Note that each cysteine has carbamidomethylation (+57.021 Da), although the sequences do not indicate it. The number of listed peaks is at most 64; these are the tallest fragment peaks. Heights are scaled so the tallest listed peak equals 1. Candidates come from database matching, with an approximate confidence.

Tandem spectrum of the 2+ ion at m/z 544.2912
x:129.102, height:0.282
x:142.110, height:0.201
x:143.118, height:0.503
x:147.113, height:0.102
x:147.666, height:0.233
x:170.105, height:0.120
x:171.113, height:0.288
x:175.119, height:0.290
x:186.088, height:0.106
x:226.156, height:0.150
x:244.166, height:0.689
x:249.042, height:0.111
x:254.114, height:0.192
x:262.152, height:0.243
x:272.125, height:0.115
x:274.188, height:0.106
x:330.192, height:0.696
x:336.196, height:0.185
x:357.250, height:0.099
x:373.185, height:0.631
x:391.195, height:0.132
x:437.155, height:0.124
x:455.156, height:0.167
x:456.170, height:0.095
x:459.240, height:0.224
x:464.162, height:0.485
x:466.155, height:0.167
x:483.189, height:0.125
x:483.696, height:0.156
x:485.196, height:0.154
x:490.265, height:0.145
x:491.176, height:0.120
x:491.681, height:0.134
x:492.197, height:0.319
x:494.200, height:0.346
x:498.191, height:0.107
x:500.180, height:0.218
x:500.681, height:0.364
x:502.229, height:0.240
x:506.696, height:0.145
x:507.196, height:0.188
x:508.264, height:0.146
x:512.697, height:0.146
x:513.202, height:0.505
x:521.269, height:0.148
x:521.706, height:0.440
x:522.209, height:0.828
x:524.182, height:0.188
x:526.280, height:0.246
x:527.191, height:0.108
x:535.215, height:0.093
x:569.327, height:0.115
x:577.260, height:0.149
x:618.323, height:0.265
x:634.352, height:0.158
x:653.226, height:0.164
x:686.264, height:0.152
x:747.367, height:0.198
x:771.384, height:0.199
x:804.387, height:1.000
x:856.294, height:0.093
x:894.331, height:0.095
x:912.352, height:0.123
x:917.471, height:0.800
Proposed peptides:
- AVLGEQSEVR (prob. 99%)
Mods: none; Monoisotopic mass: 1086.5669 Da; Share of listed intensity explained: 24%; Species: Mycobacterium tuberculosis
Fragment assignments:
- a(2), 143.12
- b(2), 171.11
- y(1), 175.12
- y(2), 274.19
- y(8)^2, 459.24
- y(4), 490.27
- y(5), 618.32
- y(6), 747.37
- y(7), 804.39
- y(8), 917.47

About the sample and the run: Species: Mycobacterium tuberculosis H37Rv. Peptides were generated by digestion with trypsin. The measurements were made on Orbitrap Eclipse.